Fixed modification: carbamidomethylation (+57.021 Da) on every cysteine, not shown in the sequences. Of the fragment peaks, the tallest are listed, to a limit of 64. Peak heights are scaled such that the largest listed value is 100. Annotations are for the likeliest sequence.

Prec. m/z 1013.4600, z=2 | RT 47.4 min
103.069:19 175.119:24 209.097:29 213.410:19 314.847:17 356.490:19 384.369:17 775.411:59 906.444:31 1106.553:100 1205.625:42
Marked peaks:
175.119 → y(1)
775.411 → y(7)
906.444 → y(8)
1106.553 → y(10)
1205.625 → y(11)
Sequence: VGECSCQVSLMLQNSSAR
Assignment confidence: 0.90
Mods: only the fixed ones
Calculated monoisotopic mass: 2024.9078 Da
Mass error: -1.2 ppm
Backbone bonds with an ion: 5 of 17
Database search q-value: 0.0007
Protein: Myosin light chain kinase, smooth muscle (MYLK, Q15746)
Residues: 800-817
Observed mass: 2024.905 Da

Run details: Sample from Homo sapiens. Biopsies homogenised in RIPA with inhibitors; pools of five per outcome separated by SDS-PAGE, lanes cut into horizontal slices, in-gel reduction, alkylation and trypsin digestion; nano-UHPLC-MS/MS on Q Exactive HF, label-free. Sample conditions: run type: fraction series; material: kidney cortex biopsy, pooled; fraction: gel slice 05. Protease for the digest: trypsin. The mass spectrometer used for acquisition was Q Exactive HF.